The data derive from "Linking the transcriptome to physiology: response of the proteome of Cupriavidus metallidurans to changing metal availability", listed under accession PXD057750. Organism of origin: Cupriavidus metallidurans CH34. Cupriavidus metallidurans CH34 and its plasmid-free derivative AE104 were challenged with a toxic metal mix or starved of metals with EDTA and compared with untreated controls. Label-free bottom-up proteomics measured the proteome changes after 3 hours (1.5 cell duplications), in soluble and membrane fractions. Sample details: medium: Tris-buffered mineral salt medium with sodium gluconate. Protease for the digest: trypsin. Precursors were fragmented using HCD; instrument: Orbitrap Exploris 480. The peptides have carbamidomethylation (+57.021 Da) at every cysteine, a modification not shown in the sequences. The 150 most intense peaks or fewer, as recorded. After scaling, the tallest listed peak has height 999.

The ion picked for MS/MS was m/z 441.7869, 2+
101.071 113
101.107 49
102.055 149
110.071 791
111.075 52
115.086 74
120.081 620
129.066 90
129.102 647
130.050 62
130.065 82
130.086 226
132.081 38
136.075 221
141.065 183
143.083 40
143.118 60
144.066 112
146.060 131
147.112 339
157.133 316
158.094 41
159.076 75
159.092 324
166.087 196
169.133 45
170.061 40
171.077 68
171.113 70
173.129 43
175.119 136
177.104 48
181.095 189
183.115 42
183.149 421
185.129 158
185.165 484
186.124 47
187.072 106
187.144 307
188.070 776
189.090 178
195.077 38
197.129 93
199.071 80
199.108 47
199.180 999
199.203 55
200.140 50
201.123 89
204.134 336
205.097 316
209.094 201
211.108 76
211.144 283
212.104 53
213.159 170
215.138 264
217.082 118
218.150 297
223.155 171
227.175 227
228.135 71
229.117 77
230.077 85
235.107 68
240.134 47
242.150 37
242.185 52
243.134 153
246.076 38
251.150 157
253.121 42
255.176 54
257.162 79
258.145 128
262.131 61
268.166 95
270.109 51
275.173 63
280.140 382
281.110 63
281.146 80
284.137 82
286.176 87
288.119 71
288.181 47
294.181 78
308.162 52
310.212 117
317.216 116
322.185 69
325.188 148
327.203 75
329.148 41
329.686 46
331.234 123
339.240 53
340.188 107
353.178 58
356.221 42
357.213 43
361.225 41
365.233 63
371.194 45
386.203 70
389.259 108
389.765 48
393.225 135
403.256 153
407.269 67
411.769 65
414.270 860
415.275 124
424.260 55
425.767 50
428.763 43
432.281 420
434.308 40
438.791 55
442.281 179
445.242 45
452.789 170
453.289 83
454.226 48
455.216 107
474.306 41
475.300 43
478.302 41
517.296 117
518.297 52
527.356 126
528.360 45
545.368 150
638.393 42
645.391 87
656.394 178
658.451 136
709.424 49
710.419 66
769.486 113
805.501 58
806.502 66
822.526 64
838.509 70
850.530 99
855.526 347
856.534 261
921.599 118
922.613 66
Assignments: 147.11 y1 +K; 204.13 y2 +G; 317.22 y3 +L; 414.27 y4 +P; 527.36 y5 +I; 656.39 y6 +E; 769.49 y7 +L; 227.18 b2 +LL; 356.22 b3 +E; 129.10 y1-H2O; 130.09 y1-NH3; 186.12 y2-H2O; 638.39 y6-H2O; 199.18 a2; 101.11 imm(K); 102.06 imm(E); 415.28 y4 isotope; 528.36 y5 isotope
First choice: LLEIPLGK, probability 0.99
Modified residues: none
Mass error: +0.7 ppm
Bond coverage: 7 of 7
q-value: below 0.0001
Protein: Bifunctional purine biosynthesis protein PurH (purH, Q1LRB3)
Residues: 360-367
Stretches of unproven order: none